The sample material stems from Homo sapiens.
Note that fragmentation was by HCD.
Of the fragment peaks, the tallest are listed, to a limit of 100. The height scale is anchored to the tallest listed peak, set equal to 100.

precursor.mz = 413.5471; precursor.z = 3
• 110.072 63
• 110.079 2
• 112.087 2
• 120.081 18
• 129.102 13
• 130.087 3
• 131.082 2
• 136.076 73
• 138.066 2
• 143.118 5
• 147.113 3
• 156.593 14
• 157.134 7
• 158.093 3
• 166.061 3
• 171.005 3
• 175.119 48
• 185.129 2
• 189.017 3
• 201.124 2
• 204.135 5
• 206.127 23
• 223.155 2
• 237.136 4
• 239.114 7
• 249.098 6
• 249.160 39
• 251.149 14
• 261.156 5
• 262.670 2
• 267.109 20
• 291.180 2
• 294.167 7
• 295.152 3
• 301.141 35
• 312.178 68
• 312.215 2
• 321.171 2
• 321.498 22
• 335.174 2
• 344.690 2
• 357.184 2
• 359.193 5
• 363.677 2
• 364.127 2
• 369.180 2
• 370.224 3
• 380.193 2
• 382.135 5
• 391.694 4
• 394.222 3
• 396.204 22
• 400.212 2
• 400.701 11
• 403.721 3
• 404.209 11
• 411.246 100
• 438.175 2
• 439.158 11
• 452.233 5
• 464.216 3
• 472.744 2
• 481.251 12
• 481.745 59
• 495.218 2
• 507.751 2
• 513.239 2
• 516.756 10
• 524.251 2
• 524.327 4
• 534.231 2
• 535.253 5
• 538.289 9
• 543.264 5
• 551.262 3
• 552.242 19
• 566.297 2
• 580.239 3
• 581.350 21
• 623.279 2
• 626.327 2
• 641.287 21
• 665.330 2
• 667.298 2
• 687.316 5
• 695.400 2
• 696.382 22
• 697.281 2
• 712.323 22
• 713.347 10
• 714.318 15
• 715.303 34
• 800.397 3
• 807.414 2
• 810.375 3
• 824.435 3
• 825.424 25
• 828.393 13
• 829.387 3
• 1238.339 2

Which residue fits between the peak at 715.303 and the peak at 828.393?
The observed gap, 113.090, agrees with the residue mass of leucine or isoleucine (L/I), 113.084.

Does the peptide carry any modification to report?
Yes. On the peptide: deamidation on N5.

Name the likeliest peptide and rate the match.
- YLHEN(+0.98)GIVHR [confident]

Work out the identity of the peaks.
Imm-H = 110.072, Imm-R-17 = 112.087, Imm-Y = 136.076, y2^2+ = 156.593, y1-17 = 158.093, y1 = 175.119, y3^2+ = 206.127, internal LH-28 = 223.155, internal VH = 237.136, internal HE-28 = 239.114, internal HE-18 = 249.098, a2 = 249.160, internal LH = 251.149, y4^2+ = 262.670, internal HE = 267.109, y5^2+ = 291.180, y2-18 = 294.167, y2-17 = 295.152, y2 = 312.178, y8^3+ = 321.498, y9^3+ = 359.193, internal HEN(+0.98)-18 = 364.127, internal LHE = 380.193, internal HEN(+0.98) = 382.135, y3-17 = 394.222, b3-18 = 396.204, y7-18^2+ = 404.209, y3 = 411.246, internal HEN(+0.98)G = 439.158, y8-18^2+ = 472.744, y8^2+ = 481.745, internal LHEN(+0.98) = 495.218, b9-17^2+ = 524.251, y4 = 524.327, y9^2+ = 538.289, b4 = 543.264, y5 = 581.350, y6 = 696.382, b6 = 715.303, a7 = 800.397, y7-18 = 807.414, b7-18 = 810.375, y7 = 825.424, b7 = 828.393